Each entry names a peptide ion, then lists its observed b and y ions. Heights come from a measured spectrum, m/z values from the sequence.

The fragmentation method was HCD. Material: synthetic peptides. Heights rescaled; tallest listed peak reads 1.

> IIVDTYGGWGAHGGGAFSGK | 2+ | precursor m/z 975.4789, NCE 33
147.113 | 0.52 y1
204.134 | 0.28 y2
227.175 | 1.00 b2
438.235 | 0.35 y4
441.271 | 0.35 b4
680.336 | 0.47 y8
817.395 | 0.70 y9
819.425 | 0.32 b8
1188.554 | 0.64 y13
1245.576 | 0.82 y14
1408.639 | 0.40 y15
1509.687 | 0.41 y16
1624.714 | 0.28 y17
1723.782 | 0.42 y18

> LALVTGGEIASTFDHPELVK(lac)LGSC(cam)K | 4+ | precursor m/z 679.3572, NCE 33
147.113 | 0.41 y1
185.128 | 1.00 b2
298.213 | 0.84 b3
394.175 | 0.11 y3
397.281 | 0.23 b4
451.197 | 0.28 y4
741.414 | 1.00 b8
854.498 | 0.27 b9
1204.639 | 0.25 b23^2+

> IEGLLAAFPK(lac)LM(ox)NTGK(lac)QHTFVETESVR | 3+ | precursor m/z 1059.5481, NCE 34
175.119 | 0.51 y1
243.134 | 0.32 b2
300.155 | 1.00 b3
361.219 | 0.20 y3
413.239 | 0.27 b4
490.262 | 0.12 y4
591.310 | 0.29 y5
720.352 | 0.23 y6
819.421 | 0.18 y7
966.489 | 0.24 y8
1033.005 | 0.08 y17^2+
1067.537 | 0.34 y9
1181.589 | 0.43 y19^2+
1204.596 | 0.46 y10
1255.123 | 0.14 y20^2+
1290.642 | 0.11 y21^2+
1332.654 | 0.16 y11
1382.702 | 0.16 y23^2+
1589.792 | 0.16 y13
1690.839 | 0.10 y14

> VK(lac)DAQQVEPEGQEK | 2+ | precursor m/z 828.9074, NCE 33
147.113 | 0.16 y1
276.155 | 0.05 y2
300.192 | 0.33 b2
404.214 | 0.05 y3
415.219 | 0.32 b3
461.235 | 0.25 y4
486.256 | 0.10 b4
522.254 | 0.03 y9^2+
590.278 | 0.03 y5
614.314 | 0.07 b5
687.331 | 1.00 y6
742.373 | 0.09 b6
816.373 | 0.30 y7
841.441 | 0.04 b7
915.442 | 0.27 y8
1043.500 | 0.16 y9
1171.559 | 0.08 y10
1242.596 | 0.13 y11
1357.623 | 0.34 y12

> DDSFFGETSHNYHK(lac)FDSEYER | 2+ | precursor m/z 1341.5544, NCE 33
175.119 | 0.50 y1
467.225 | 0.27 y3
562.220 | 0.19 b10^2+
683.299 | 1.00 y5
798.326 | 0.29 y6
848.871 | 0.22 y12^2+
945.395 | 0.62 y7
1109.477 | 0.33 y17^2+
1145.511 | 0.69 y8
1226.527 | 0.35 y19^2+
1282.570 | 0.66 y9
1445.633 | 0.40 y10
1559.676 | 0.39 y11

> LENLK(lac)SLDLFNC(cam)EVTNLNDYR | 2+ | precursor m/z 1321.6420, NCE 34
175.119 | 0.14 y1
243.134 | 0.23 b2
338.182 | 1.00 y2
357.177 | 0.60 b3
453.209 | 0.07 y3
470.261 | 0.16 b4
567.252 | 0.14 y4
670.377 | 0.12 b5
680.336 | 0.12 y5
757.409 | 0.03 b6
794.379 | 0.19 y6
824.898 | 0.01 b13^2+
870.493 | 0.01 b7
895.427 | 0.34 y7
924.956 | 0.14 b15^2+
985.520 | 0.04 b8
994.495 | 0.18 y8
1098.604 | 0.01 b9
1123.538 | 0.11 y9
1153.054 | 0.06 b19^2+

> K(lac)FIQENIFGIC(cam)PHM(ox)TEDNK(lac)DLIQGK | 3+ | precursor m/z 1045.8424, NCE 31
147.113 | 0.11 y1
204.134 | 0.14 y2
332.193 | 0.31 y3
348.192 | 1.00 b2
445.277 | 0.11 y4
461.276 | 0.56 b3
558.361 | 0.16 y5
589.334 | 0.09 b4
711.858 | 0.04 b11^2+
718.377 | 0.08 b5
808.883 | 0.08 y13^2+
832.420 | 0.10 b6
857.409 | 0.08 y14^2+
945.504 | 0.06 b7
987.547 | 0.08 y8
1017.477 | 0.08 b16^2+
1022.477 | 0.04 y17^2+
1092.572 | 0.03 b8
1102.574 | 0.01 y9
1132.012 | 0.01 b18^2+
1152.554 | 0.04 y19^2+
1231.616 | 0.02 y10
1232.070 | 0.03 b19^2+
1262.678 | 0.04 b10
1332.664 | 0.03 y11
1346.125 | 0.02 b21^2+
1468.202 | 0.04 y24^2+
1479.700 | 0.01 y12
1616.758 | 0.04 y13
1713.811 | 0.02 y14
1873.842 | 0.01 y15

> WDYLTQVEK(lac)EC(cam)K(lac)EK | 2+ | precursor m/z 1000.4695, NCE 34
147.113 | 0.12 y1
302.114 | 1.00 b2
465.177 | 0.58 b3
476.271 | 0.22 y3